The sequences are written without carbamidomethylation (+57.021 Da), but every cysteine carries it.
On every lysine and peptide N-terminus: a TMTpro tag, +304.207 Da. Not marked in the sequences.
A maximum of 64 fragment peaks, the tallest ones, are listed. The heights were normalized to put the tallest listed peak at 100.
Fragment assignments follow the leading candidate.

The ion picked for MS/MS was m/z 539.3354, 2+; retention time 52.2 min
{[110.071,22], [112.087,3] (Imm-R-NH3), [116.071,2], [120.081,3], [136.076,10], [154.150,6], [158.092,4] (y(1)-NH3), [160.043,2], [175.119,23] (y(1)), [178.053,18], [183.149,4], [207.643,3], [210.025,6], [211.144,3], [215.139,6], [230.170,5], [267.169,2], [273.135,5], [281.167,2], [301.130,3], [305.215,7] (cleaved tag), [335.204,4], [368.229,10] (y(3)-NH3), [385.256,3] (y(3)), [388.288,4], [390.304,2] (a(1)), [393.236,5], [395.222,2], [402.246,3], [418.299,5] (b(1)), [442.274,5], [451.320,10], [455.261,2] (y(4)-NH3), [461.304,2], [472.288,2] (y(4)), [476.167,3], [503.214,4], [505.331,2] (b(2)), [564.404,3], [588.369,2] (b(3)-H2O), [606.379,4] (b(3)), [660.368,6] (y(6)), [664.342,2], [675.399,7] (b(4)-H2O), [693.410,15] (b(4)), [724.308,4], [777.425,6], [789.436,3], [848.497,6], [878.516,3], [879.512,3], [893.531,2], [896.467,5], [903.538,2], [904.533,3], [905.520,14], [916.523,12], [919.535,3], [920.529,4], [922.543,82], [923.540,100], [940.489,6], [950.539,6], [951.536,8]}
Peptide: ISTSPIR (0.95)
PTMs: only the fixed ones
Precursor error: +4.4 ppm
Share of listed intensity explained: 19%
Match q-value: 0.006
Neutral mass: 1076.656 Da

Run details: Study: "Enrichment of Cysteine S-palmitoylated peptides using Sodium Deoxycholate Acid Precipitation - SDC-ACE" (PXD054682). The study's record names Acyrthosiphon pisum and Mus musculus. Sample conditions: material: tissue membrane protein fraction (pooled TMT mix of six tissues); tmt channels: kidney, heart, brain, liver, brown adipose tissue, white adipose tissue (2 replicates each), tissue mixture; extract: SDC-ACE enriched de-palmitoylated peptides; method: TMTpro labelling, high pH RP fractionation, Orbitrap Exploris 480, HCD; fraction: high pH fraction 04. Digestion was done with trypsin. Frag. method: HCD.